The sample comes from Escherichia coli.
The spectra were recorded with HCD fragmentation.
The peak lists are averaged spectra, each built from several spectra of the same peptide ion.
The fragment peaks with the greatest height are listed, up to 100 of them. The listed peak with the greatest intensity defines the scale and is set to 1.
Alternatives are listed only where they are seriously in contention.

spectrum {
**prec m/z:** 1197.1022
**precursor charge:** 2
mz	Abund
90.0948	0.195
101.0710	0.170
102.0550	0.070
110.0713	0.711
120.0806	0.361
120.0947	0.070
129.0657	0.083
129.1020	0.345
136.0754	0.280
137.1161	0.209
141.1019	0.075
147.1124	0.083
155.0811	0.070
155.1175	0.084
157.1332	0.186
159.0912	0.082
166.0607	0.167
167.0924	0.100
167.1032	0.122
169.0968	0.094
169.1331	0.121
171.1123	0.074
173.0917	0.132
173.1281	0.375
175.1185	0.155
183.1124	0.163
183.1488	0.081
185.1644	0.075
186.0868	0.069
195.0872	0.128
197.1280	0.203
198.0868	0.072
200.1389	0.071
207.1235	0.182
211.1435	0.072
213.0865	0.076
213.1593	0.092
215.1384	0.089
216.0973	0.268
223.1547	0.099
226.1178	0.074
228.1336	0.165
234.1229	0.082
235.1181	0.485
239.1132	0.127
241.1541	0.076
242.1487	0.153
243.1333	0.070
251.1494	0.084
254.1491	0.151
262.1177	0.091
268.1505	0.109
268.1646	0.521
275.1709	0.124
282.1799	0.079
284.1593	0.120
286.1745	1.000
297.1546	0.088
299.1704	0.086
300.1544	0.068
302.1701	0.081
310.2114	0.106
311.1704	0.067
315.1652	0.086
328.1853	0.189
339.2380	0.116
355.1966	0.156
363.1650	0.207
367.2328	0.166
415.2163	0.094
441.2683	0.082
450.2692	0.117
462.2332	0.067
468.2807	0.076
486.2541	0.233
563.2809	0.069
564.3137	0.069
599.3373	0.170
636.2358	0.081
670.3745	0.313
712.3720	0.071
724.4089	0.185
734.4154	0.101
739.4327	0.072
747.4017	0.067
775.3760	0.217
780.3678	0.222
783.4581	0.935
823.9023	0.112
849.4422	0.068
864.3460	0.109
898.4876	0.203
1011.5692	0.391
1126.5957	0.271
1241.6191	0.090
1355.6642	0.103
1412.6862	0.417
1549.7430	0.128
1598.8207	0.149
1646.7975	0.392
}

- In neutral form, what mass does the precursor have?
  2392.190 Da, where the mass equals 2 times (m/z − 1.00728).

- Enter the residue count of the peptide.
  It contains 22 residues.

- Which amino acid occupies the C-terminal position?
  Arginine (R).

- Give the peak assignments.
  102.0550: imm. E; 110.0713: imm. H; 120.0806: imm. F; 155.0811: internal-AT-H2O; 157.1332: a2; 167.0924: internal-HG-CO; 173.0917: internal-AT; 195.0872: internal-HG; 198.0868: internal-TN-H2O; 207.1235: internal-PH-CO; 216.0973: internal-TN; 234.1229: internal-NF-CO; 235.1181: internal-PH; 262.1177: internal-NF; 268.1646: b3-H2O; 284.1593: internal-TVT-H2O; 286.1745: b3; 297.1546: internal-VTN-H2O; 300.1544: internal-DIA; 302.1701: internal-TVT; 315.1652: internal-VTN; 363.1650: internal-TNF; 367.2328: b4-H2O; 415.2163: y3; 462.2332: internal-VTNF; 468.2807: b5-H2O; 486.2541: y4; 599.3373: y5; 636.2358: internal-PHGNDD; 670.3745: y6; 747.4017: b7; 775.3760: y14 2+; 783.4581: y7; 823.9023: y15 2+; 898.4876: y8; 1011.5692: y9; 1126.5957: y10; 1241.6191: y11; 1355.6642: y12; 1412.6862: y13; 1549.7430: y14; 1646.7975: y15

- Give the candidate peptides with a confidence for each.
  IATVTNFPHGNDDIDIALAETR(+10.01) [very strong, 98%]

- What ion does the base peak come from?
  It is b3 at m/z 286.1745: the first 3 residues (IAT), charge 1+.

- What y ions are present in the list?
  y3, y4, y5, y6, y7, y8, y9, y10, y11, y12, y13, y14 and y15.

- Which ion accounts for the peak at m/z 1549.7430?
  The ion y14 accounts for m/z 1549.7430: the last 14 residues (HGNDDIDIALAETR), charge 1+.

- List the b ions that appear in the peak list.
  b3 and b7.